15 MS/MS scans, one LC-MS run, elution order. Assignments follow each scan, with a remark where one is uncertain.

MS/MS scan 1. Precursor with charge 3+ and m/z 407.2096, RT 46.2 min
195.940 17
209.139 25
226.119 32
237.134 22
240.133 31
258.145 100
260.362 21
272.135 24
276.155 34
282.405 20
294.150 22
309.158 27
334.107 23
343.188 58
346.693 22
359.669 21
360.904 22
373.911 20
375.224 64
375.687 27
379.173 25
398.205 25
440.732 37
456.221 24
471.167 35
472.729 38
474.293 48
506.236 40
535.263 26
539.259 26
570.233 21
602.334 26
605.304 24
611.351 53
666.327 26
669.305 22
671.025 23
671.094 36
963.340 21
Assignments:
258.145 y2-H2O
276.155 y2
334.107 DAM[+15.9949] internal
375.224 y3
471.167 DAM[+15.9949]H internal
474.293 y4
611.351 y5
Assignment: FKDAM[+15.9949]HVVEK
Certainty: high
Taxon: Chlorobaculum tepidum
Order not fixed by the main ion series: F1-M5, E9-K10

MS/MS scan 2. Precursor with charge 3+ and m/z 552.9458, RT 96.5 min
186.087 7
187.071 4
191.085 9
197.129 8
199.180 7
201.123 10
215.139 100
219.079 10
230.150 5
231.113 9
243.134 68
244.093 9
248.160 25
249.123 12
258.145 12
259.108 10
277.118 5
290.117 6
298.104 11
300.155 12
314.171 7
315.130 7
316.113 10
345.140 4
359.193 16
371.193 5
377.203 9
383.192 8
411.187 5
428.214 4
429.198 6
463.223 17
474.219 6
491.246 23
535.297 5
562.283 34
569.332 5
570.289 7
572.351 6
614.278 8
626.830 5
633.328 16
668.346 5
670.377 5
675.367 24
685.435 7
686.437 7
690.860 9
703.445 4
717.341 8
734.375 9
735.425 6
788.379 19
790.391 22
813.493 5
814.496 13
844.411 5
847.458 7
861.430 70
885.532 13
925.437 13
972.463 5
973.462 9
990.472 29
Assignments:
249.123 a2
259.108 b2-H2O
277.118 b2
463.223 y8^2
570.289 y10^2
626.830 y11^2
690.860 y13^2
717.341 y6
788.379 y7
925.437 y8
Assignment: EFGALTLHANAGYHR
Certainty: high
Taxon: Chlorobaculum tepidum
Order not fixed by the main ion series: E1-F2, G3-A4, T6-L7, N10-R15
Looks chimeric with: M[+15.9949]AAQIANVLR, 2+, precursor 551.81. Ions: b2 219.079, b3 290.117, y5 572.351, y6 685.435, y7 813.493

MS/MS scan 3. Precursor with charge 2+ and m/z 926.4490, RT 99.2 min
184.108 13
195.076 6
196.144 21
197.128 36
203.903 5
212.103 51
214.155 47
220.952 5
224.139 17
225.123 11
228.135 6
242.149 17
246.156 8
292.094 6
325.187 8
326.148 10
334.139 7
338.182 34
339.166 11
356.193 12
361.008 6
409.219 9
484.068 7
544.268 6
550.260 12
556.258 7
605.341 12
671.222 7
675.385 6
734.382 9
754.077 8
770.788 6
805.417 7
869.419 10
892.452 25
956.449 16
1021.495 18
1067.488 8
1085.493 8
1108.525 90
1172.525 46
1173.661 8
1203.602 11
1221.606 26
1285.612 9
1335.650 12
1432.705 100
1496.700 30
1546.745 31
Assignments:
214.155 a2
224.139 b2-H2O
225.123 b2-NH3
242.149 b2
246.156 y2
325.187 INP internal
326.148 NPN internal
338.182 b3-H2O
339.166 b3-NH3
356.193 b3
409.219 y3
550.260 b5-NH3
556.258 y4
605.341 y5-CH4SO
734.382 y6-CH4SO
805.417 y7-CH4SO
869.419 y7
892.452 y8-CH4SO
956.449 y8
1021.495 y9-CH4SO
1067.488 y9-H2O
1085.493 y9
1108.525 y10-CH4SO
1172.525 y10
1221.606 y11-CH4SO
1285.612 y11
1335.650 y12-CH4SO
1432.705 y13-CH4SO
1496.700 y13
1546.745 y14-CH4SO
Assignment: QINPNISESAELM[+15.9949]YAR
Certainty: very high
Taxon: Chlorobaculum tepidum
Order not fixed by the main ion series: Q1-I2, P4-N5, A10-L12, A15-R16

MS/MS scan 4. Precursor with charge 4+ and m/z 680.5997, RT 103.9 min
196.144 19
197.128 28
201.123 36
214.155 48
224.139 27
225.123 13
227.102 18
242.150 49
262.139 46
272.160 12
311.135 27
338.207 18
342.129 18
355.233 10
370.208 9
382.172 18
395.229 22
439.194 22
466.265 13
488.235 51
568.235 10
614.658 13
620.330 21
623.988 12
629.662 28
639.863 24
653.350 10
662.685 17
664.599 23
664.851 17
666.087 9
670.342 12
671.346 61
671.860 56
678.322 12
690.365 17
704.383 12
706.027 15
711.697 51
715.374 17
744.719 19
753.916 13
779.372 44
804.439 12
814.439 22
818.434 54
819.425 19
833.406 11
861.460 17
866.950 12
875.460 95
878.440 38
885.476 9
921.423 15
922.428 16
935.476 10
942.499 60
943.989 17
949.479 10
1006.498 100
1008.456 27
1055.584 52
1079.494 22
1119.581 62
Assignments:
262.139 y2
342.129 PED internal
488.235 y4
629.662 b16^3
662.685 b17^3
664.599 prec-CH4SO^4
664.851 prec-CH4SO^4 13C
670.342 y6-CH4SO
704.383 b12^2
711.697 b18^3
744.719 b19^3
753.916 b13^2
818.434 b14^2
833.406 y7
866.950 b15-NH3^2
875.460 b15^2
935.476 b16-NH3^2
943.989 b16^2
Assignment: RPVELPERETVTVENHVM[+15.9949]VPEDK
Certainty: high
Taxon: Chlorobaculum tepidum
Order not fixed by the main ion series: R1-T12, P20-E21, D22-K23
Looks chimeric with: QLIGAVTNM[+15.9949]IER, 2+, precursor 680.87. Ions: b2 242.150, b3 355.233, y5 678.322, y6 779.372, y7 878.440, y8 949.479, y9 1006.498, y10 1119.581

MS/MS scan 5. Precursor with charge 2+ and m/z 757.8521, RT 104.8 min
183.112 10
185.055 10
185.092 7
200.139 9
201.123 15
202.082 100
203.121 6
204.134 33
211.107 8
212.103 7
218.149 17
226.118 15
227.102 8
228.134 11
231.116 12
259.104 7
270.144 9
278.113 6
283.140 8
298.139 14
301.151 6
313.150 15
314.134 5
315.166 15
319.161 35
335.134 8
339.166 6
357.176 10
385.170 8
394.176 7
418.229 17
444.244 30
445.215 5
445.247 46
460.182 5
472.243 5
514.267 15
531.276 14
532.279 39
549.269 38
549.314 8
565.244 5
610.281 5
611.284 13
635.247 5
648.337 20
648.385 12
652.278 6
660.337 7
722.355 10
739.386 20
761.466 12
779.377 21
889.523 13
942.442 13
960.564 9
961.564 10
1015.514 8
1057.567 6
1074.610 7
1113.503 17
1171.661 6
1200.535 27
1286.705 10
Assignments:
183.112 LS-H2O internal
185.055 b2-NH3
200.139 NL-CO internal
201.123 LS internal
202.082 b2
203.121 MV-CO internal
204.134 y2
228.134 NL internal
231.116 MV internal
259.104 SGN internal
278.113 NY internal
298.139 b3-NH3
301.151 y3-H2O
315.166 b3
319.161 y3
335.134 GNY internal
385.170 b4-NH3
394.176 YMV internal
418.229 y4
549.269 y5
648.337 y6
779.377 y7
942.442 y8
1113.503 y10
1200.535 y11
Assignment: SNLSGNYMVMVDGK
Certainty: very high
Taxon: Chlorobaculum tepidum
Order not fixed by the main ion series: S1-N2, G5-N6, G13-K14

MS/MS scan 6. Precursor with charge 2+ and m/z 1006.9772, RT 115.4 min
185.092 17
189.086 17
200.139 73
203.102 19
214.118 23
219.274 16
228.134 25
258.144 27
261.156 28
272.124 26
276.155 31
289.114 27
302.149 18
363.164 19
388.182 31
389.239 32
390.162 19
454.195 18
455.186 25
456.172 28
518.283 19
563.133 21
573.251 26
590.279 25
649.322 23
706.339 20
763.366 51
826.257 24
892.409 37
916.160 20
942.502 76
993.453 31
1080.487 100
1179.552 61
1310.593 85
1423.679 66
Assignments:
185.092 b2-H2O
189.086 TS internal
203.102 b2
214.118 NV internal
258.144 y2-H2O
272.124 b3-H2O
276.155 y2
289.114 SSN internal
388.182 SSNV internal
389.239 y3
390.162 TSSN internal
518.283 y4
573.251 b6-NH3
590.279 b6
649.322 y5
706.339 y6
763.366 y7
892.409 y8
993.453 y9
1080.487 y10
1179.552 y11
1310.593 y12
1423.679 y13
Assignment: TTSSNVLMVSTEGGMEIEK
Certainty: very high
Taxon: Chlorobaculum tepidum
Order not fixed by the main ion series: S3-V6, E18-K19

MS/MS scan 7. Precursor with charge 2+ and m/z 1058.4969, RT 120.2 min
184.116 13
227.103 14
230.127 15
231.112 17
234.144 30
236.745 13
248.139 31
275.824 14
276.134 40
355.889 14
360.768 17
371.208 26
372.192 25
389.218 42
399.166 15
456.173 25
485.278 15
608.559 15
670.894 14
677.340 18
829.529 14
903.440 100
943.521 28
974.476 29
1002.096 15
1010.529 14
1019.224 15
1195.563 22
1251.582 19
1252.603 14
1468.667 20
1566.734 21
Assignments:
227.103 PE internal
234.144 y2
248.139 a2
276.134 b2
371.208 b3-H2O
372.192 b3-NH3
389.218 b3
456.173 PEND internal
485.278 b4-NH3
677.340 y6
903.440 y8
974.476 y9
1251.582 y12
Assignment: QFLLM[+15.9949]DTGGYAPENDTLSK
Certainty: high
Taxon: Chlorobaculum tepidum
Order not fixed by the main ion series: Q1-F2, L4-T7, G8-Y10, P12-E13, N14-L17, S18-K19

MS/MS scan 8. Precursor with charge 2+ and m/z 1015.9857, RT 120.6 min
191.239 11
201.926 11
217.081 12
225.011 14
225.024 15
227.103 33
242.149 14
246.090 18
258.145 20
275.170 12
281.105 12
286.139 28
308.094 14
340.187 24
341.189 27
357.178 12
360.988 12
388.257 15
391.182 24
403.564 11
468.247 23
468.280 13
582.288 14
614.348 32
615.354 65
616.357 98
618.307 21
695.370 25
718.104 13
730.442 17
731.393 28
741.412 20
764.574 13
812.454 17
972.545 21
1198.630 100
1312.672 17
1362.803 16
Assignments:
246.090 b2
258.145 y2-H2O
340.187 PEL internal
391.182 y3
468.247 PELQ internal
618.307 y5
695.370 PELQLN internal
731.393 y6
1198.630 y10
1312.672 y11
Assignment: MNGSDTLNPELQLNIDEK
Certainty: high
Taxon: Chlorobaculum tepidum
Order not fixed by the main ion series: M1-N2, G3-L7, P9-Q12, N14-I15, D16-K18

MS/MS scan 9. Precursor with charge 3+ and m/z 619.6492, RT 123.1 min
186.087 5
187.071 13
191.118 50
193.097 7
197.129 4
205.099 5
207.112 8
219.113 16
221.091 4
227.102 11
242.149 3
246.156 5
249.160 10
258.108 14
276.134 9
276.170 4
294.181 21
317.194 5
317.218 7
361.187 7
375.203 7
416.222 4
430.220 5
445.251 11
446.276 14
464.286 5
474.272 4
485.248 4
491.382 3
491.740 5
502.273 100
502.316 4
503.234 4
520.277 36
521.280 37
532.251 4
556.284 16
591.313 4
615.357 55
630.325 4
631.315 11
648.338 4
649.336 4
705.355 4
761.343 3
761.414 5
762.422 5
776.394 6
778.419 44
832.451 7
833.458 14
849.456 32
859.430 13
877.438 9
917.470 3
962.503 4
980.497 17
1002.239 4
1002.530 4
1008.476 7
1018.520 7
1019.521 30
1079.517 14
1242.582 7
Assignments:
186.087 NA internal
193.097 a2
221.091 b2
246.156 y2
317.194 y3
430.220 b8-H2O^2
445.251 y4
485.248 y5-NH3
502.273 y5
591.313 b5
615.357 y6
705.355 b6
776.394 b7
778.419 y7
849.456 y8
859.430 b8-H2O
877.438 b8
980.497 y9
1008.476 b9
1079.517 b10
1242.582 b11
Assignment: GYKLENATMAYLGQAAR
Certainty: very high
Taxon: Chlorobaculum tepidum
Order not fixed by the main ion series: G1-Y2, K3-E5, A16-R17

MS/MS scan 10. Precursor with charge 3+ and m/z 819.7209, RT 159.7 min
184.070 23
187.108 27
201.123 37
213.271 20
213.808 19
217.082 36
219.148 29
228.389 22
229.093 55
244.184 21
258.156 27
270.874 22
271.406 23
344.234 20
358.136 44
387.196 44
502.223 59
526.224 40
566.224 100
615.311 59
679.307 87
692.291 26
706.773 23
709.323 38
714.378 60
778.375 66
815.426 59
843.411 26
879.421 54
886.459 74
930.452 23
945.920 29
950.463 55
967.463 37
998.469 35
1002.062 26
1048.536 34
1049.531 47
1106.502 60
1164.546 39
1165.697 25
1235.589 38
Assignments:
229.093 b2
258.156 y2-CH4SO
358.136 b3
387.196 y3-CH4SO
502.223 y4-CH4SO
526.224 b5-H2O
566.224 y4
615.311 y5-CH4SO
679.307 y5
714.378 y6-CH4SO
778.375 y6
815.426 a8
843.411 b8
879.421 y7
886.459 y8-CH4SO
950.463 y8
1049.531 y9-CH4SO
1164.546 y10-CH4SO
1235.589 y11-CH4SO
Assignment: NNESVTVVTDVADYATVLDEM[+15.9949]R
Certainty: high
Taxon: Chlorobaculum tepidum
Order not fixed by the main ion series: S4-V8, T9-Y14, D19-R22

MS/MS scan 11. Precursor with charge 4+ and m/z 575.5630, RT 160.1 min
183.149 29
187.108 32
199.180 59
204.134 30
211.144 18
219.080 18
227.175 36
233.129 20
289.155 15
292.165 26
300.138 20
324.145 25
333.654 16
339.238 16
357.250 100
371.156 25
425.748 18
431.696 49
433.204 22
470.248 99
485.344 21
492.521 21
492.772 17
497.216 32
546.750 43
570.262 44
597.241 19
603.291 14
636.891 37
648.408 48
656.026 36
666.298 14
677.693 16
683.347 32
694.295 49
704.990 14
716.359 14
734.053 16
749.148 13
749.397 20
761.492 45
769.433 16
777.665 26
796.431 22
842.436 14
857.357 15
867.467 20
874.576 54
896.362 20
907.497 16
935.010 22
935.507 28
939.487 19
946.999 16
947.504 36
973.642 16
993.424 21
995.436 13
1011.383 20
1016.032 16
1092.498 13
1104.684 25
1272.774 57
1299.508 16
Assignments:
300.138 PAM internal
339.238 y3-H2O
357.250 y3
371.156 PGTD internal
485.344 y4
636.891 y11^2
648.408 y5
656.026 y17^3
694.295 PGTDWH internal
761.492 y6
874.576 y7
935.010 y16^2
935.507 y16^2 13C
973.642 y8
1104.684 y9
1272.774 y11
Assignment: AVYPGTDWHPAMVLIYKPLK
Certainty: very high
Taxon: Chlorobaculum tepidum
Order not fixed by the main ion series: A1-Y3, G5-H9, P10-A11, P18-K20
Looks chimeric with: SVDGFFHYEDFSALLHNDGK, 4+, precursor 575.27. Ions: b2 187.108, y2 204.134, y4 433.204, y5 570.262, y6 683.347, y7 796.431, y8 867.467

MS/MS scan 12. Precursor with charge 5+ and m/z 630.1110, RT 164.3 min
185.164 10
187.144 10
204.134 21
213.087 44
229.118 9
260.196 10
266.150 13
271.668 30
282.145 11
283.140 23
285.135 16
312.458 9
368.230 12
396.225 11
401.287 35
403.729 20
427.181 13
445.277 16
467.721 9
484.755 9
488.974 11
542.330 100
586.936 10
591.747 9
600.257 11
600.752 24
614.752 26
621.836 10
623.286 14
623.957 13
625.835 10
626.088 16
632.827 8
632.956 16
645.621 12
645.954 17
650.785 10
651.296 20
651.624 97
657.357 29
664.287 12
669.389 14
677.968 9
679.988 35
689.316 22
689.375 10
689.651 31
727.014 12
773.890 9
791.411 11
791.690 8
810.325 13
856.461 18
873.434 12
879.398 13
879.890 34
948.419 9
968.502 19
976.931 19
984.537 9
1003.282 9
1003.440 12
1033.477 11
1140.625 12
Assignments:
213.087 PD internal
260.196 y2
271.668 y5^2
283.140 PAN internal
396.225 PANL internal
427.181 PDVD internal
445.277 y4
484.755 y9^2
542.330 y5
586.936 b16^3
614.752 b11^2
651.624 b18^3
657.357 y6
664.287 b12^2
689.316 b19^3
689.651 b19^3 13C
727.014 b20^3
810.325 b7
879.890 b16^2
948.419 b17^2
968.502 y9
976.931 b18^2
1033.477 b19^2
Assignment: [-17.0265]-QFGQHNDHSGHVFNLGHGILPDVDPANLK
Certainty: high
Taxon: Chlorobaculum tepidum
Order not fixed by the main ion series: Q1-D7, H8-H11, F13-G16, P21-V23, A26-N27, L28-K29

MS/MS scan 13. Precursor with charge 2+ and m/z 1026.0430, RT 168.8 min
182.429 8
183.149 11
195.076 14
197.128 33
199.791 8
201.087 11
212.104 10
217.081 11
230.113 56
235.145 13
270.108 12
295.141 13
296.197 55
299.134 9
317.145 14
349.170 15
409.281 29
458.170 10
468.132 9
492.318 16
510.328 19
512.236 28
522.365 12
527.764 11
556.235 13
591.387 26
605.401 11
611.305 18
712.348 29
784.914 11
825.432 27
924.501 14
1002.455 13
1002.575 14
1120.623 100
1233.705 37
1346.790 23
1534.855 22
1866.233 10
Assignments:
197.128 PV internal
201.087 EA internal
212.104 b2-H2O
217.081 SE internal
230.113 b2
296.197 PVV internal
299.134 b3-H2O
317.145 b3
349.170 y3
409.281 IPVV internal
510.328 PVVIT internal
512.236 y4
556.235 b6-H2O
611.305 y5
712.348 y6
825.432 y7
924.501 y8
1120.623 y10
1233.705 y11
1346.790 y12
1534.855 y14
Assignment: TQSEAGMIIPVVITVYSDK
Certainty: very high
Taxon: Chlorobaculum tepidum
Order not fixed by the main ion series: T1-Q2, E4-A5, G6-M7, P10-V11, S17-K19

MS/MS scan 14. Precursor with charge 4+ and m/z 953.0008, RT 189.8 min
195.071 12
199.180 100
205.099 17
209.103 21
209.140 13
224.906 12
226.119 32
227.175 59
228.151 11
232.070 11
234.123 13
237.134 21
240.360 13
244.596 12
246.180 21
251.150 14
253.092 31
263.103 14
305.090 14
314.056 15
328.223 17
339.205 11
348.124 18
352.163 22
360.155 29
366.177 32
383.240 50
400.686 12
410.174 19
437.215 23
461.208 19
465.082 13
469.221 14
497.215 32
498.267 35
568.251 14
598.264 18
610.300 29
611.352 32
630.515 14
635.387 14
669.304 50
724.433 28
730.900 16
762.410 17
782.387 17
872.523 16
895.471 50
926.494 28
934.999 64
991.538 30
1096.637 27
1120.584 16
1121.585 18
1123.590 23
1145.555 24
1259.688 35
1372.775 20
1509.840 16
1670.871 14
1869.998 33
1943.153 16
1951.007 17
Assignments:
199.180 a2
209.103 HA internal
209.140 HV-CO internal
226.119 PQ internal
227.175 b2
237.134 HV internal
246.180 y2
251.150 LH internal
253.092 DH internal
263.103 FD internal
328.223 b3
339.205 PQI internal
348.124 TMD internal
352.163 GFF internal
360.155 PFD internal
366.177 DLH internal
383.240 y3
410.174 FFD internal
437.215 DLHA internal
461.208 LTMD internal
497.215 MDLH internal
498.267 y4
610.300 PFDHL internal
611.352 y5
724.433 y6
895.471 b8
926.494 y16-NH3^2
934.999 y16^2
991.538 y17^2
1096.637 y10
1120.584 b10
1121.585 b10 13C
1259.688 y11
1372.775 y12
1509.840 y13
Assignment: ILTMDLHAPQIQGFFDIPFDHLYSSVVLIDHVK
Certainty: high
Taxon: Chlorobaculum tepidum
Order not fixed by the main ion series: M4-A8, P9-Q10, I11-D16, P18-D20, S24-V27, V32-K33

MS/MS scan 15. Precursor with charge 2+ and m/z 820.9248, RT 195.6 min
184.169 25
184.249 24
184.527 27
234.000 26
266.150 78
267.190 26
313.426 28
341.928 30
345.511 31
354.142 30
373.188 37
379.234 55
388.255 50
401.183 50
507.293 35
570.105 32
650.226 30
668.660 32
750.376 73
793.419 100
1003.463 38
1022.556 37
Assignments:
373.188 a4
388.255 y4
401.183 b4
1022.556 y9
Assignment: [-17.0265]-QAAFFASTFLWGAIK
Certainty: low

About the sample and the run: Biological source: Chlorobaculum tepidum TLS. Recorded for this sample: material: whole cell lysate; time: 20 hours post incubation. The protein sample was treated with trypsin for digestion. Fragmentation by HCD.